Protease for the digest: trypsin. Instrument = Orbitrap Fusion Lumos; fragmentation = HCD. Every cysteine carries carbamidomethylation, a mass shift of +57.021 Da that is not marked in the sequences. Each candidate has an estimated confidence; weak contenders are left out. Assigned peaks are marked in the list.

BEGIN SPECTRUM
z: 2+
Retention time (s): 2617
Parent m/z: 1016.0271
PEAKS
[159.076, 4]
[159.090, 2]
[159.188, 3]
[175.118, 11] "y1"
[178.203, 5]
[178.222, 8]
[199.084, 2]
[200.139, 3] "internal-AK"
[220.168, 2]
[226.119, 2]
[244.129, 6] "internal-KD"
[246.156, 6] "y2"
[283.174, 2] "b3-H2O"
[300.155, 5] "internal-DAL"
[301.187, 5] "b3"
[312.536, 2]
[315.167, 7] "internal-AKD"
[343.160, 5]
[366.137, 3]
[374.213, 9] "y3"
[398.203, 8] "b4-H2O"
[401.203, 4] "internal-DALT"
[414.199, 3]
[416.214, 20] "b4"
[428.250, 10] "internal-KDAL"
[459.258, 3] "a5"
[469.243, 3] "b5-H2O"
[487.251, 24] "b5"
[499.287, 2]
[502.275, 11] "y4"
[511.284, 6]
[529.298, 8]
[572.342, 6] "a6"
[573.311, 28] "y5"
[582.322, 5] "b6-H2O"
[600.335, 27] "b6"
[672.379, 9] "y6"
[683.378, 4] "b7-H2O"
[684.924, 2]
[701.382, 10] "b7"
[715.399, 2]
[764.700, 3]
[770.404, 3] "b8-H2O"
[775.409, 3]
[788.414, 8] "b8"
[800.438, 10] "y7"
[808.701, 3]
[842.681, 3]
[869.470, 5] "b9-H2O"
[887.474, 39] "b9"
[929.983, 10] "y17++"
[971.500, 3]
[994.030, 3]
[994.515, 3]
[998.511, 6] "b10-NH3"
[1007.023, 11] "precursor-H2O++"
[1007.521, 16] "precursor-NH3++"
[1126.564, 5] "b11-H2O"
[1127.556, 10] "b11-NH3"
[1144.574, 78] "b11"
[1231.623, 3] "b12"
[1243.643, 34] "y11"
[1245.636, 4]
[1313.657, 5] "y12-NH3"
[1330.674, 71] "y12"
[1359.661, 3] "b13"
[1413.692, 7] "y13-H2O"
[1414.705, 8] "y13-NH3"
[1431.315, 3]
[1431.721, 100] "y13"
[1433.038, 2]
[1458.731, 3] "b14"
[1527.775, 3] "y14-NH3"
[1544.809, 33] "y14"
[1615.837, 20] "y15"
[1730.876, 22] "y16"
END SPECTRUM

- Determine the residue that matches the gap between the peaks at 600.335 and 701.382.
  gap=101.047; residue=threonine (T); residue mass=101.048

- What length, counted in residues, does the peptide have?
  It has 19 residues.

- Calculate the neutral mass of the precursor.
  From (m/z − 1.00728) × 2 we get 2030.040 Da.

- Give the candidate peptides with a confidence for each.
  TAKDALTSVQESQVAQQAR (confident, 99%)

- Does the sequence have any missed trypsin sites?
  Number missed: 1, directly after K3.

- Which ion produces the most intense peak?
  The ion at m/z 1431.721 is y13, corresponding to the last 13 residues (TSVQESQVAQQAR), charge 1+.

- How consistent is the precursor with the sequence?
  That is an error of +0.2 ppm, since the calculated m/z is 1016.0269.